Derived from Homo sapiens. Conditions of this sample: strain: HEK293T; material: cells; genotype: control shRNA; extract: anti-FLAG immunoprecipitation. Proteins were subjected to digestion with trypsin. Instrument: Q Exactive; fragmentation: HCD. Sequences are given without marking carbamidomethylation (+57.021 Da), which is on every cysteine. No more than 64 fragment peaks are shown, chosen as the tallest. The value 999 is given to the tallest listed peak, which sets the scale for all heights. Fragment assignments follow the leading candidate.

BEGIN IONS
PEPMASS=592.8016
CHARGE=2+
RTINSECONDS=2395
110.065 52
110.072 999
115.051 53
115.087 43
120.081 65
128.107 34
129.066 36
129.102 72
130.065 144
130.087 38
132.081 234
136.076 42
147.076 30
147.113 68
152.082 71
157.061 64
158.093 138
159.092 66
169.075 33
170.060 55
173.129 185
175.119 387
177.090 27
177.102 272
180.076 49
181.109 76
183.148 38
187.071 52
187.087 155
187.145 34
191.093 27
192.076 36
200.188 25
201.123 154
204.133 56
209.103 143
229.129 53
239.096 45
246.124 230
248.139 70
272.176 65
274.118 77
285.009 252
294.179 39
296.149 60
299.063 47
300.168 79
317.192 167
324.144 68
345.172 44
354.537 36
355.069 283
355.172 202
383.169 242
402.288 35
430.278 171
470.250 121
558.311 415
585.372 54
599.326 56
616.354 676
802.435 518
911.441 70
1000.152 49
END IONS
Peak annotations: 175.119: y1, 317.192: y3, 430.278: y4, 616.354: y5, 802.435: y6, 470.250: y7++, 383.169: b4, 158.093: y1-NH3, 229.129: y2-NH3, 300.168: y3-NH3, 599.326: y5-NH3, 157.061: b2-H2O, 147.076: a2, 355.172: a4, 181.109: internal-AH-CO, 209.103: internal-AH, 296.149: internal-HW-CO, 324.144: internal-HW, 110.072: immonium H, 159.092: immonium W
Peptide call: SSAHWWLAAR (confidence 0.99)
Modified residues: none; Explained intensity: 52%; Species: Homo sapiens; Order not shown by the fragments: S1-A3